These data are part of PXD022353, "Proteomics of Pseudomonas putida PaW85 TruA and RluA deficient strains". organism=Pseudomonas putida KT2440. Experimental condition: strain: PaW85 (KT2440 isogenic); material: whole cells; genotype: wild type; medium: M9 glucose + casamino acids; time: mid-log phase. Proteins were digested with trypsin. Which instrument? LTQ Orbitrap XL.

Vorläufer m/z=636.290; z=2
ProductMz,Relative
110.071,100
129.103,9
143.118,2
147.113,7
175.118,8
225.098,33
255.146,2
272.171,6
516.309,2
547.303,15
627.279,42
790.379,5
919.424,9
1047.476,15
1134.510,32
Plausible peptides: {"HSQEQDFQPR": "99%"}
Elemental formula: C53H78N18O19; Monoisotopic mass: 1270.5691 Da; Share of listed intensity explained: 93%; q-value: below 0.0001; Source protein: Epoxyqueuosine reductase (queG, Q88DC7); Protein's organism: Pseudomonas putida
Matched peaks:
110.071  Imm-H
175.118  y1
225.098  b2
255.146  y2-NH3
272.171  y2
547.303  y4
627.279  precursor-H2O++
790.379  y6
919.424  y7
1047.476  y8
1134.510  y9